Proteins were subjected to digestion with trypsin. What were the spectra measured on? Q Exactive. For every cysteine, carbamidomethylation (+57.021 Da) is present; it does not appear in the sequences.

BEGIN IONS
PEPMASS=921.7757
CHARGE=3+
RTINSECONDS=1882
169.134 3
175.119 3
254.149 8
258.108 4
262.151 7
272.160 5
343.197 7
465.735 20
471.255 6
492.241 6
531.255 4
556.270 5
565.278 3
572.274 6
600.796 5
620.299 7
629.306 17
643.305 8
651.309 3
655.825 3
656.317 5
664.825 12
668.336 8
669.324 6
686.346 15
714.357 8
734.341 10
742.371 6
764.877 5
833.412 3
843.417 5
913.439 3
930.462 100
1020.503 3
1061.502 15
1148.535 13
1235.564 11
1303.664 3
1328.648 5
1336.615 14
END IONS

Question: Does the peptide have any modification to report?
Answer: The answer is no.

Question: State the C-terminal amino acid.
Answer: Arginine (R)

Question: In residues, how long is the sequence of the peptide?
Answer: The peptide is 28 residues long.

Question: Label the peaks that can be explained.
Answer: 175.119 is y1 +R; 262.151 is y2 +S; 492.241 is y4 +TE; 620.299 is y5 +Q; 734.341 is y6 +N; 833.412 is y7 +V; 930.462 is y8 +P; 465.735 is y8++; 1061.502 is y9 +M; 531.255 is y9++; 1148.535 is y10 +S; 1235.564 is y11 +S; 1336.615 is y12 +T; 272.160 is b3 +ASL; 343.197 is b4 +A; 471.255 is b5 +Q; 686.346 is b7 +TN; 1328.648 is b15; 913.439 is y8-NH3; 254.149 is b3-H2O; 668.336 is b7-H2O; 669.324 is b7-NH3

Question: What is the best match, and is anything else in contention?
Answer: ASLAQTNPTSSAAGAVTSSMPVNQTESR (prob. 0.99)

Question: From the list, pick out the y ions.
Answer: y1, y2, y4, y5, y6, y7, y8, y9, y10, y11 and y12.

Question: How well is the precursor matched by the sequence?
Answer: Calculation gives m/z 921.7786, hence an error of -3.2 ppm.

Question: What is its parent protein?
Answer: Uncharacterized protein (BN1205_066670, V4ZF76), residues 774 to 801.

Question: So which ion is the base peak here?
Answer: m/z 930.462 is due to y8, that is, the last 8 residues (PVNQTESR), charge 1+.